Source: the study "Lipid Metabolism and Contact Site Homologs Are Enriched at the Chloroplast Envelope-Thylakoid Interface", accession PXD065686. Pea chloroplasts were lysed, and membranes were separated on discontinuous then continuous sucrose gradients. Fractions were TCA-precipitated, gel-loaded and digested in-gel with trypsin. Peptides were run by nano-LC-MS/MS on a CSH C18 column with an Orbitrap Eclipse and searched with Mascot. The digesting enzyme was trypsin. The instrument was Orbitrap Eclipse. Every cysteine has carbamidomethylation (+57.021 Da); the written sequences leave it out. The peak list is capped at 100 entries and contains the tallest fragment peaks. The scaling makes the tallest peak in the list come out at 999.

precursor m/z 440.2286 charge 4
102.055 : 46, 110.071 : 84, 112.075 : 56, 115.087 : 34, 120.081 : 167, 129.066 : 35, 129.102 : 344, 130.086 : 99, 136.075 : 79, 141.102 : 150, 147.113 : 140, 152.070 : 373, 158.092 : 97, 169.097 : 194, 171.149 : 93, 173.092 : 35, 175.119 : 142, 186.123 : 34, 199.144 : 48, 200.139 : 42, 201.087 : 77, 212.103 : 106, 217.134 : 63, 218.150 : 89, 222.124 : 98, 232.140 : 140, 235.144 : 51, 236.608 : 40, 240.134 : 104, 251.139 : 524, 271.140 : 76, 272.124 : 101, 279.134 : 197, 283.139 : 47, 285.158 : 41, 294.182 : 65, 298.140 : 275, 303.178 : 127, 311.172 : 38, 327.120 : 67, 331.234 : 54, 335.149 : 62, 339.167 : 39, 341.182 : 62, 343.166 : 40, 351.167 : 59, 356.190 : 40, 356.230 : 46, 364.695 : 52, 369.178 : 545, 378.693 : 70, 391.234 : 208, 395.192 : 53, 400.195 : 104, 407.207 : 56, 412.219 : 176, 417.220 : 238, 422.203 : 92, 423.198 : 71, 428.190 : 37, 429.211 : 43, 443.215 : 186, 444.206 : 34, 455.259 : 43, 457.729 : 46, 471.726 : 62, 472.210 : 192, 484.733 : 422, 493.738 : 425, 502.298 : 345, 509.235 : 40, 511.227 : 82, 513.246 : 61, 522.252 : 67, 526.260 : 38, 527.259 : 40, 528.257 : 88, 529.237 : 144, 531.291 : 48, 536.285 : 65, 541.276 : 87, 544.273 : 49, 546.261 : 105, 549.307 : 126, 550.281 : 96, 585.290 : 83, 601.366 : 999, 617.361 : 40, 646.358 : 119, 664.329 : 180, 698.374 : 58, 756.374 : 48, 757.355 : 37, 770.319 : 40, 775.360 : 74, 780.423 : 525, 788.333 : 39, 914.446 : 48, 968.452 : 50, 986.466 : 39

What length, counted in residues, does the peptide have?
Its length is 16 residues.

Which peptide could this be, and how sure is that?
VVEHGPHETLLENAGR (prob. 0.99)

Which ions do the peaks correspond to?
m/z 175.119: y1 +R
m/z 232.140: y2 +G
m/z 303.178: y3 +A
m/z 417.220: y4 +N
m/z 546.261: y5 +E
m/z 199.144: b2 +VV
m/z 756.374: b7
m/z 378.693: b7++
m/z 443.215: b8++ +E
m/z 986.466: b9 +T
m/z 493.738: b9++
m/z 550.281: b10++ +L
m/z 158.092: y1-NH3
m/z 400.195: y4-NH3
m/z 528.257: y5-H2O
m/z 529.237: y5-NH3
m/z 968.452: b9-H2O
m/z 484.733: b9-H2O++
m/z 541.276: b10-H2O++
m/z 171.149: a2
m/z 423.198: int(VEHG)
m/z 102.055: immonium E
m/z 110.071: immonium H

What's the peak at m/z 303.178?
m/z: 303.178 | Ion: y3 | Description: the last 3 residues (AGR), charge 1+

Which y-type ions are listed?
y1, y2, y3, y4 and y5.

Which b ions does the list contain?
b2, b7, b8, b9 and b10.

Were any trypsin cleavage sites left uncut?
There are none.